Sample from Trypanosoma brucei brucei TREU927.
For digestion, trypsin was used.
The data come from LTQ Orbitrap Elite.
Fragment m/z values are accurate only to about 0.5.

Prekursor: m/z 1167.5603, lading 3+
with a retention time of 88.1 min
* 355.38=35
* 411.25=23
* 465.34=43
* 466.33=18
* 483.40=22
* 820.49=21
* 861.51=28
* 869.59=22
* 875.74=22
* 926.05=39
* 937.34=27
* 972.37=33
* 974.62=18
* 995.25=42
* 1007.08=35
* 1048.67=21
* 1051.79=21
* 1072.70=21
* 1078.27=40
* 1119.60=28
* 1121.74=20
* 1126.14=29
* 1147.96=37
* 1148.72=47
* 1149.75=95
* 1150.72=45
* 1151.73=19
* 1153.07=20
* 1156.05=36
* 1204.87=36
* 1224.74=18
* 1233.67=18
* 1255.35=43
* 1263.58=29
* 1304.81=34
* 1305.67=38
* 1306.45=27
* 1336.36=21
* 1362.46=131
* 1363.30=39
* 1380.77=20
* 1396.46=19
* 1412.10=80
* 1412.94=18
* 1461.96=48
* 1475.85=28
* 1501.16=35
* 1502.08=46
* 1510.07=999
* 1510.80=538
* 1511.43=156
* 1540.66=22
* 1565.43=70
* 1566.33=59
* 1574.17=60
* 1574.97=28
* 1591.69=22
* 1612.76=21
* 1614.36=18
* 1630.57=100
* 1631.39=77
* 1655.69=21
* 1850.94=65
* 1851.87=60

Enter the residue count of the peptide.
28 residues long.

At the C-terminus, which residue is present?
That is arginine (R).

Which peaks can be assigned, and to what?
355.38 = b3, 465.34 = b4-H2O, 466.33 = b4-H2O iso1, 483.40 = b4, 820.49 = y12 2+, 861.51 = y7, 926.05 = y14 2+, 1233.67 = y9, 1255.35 = y19 2+, 1304.81 = y20 2+, 1362.46 = y21 2+ or y10-H2O, 1380.77 = y10, 1412.10 = y22 2+, 1510.07 = y24 2+, 1540.66 = y11, 1630.57 = y26 2+, 1850.94 = y14, 1851.87 = y14 iso1

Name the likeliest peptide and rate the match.
QLLQPVVDVTC[+57.0215]FLHPNVC[+57.0215]FWWNAEDEQR
Confidence: confident, 99%

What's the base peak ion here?
Assignment for m/z 1510.07: y24 2+, i.e. the last 24 residues (PVVDVTCFLHPNVCFWWNAEDEQR), charge 2+.

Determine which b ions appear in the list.
b3 and b4.

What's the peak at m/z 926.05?
The m/z 926.05 peak is y14 2+, meaning the last 14 residues (PNVCFWWNAEDEQR), charge 2+.

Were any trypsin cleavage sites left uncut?
None.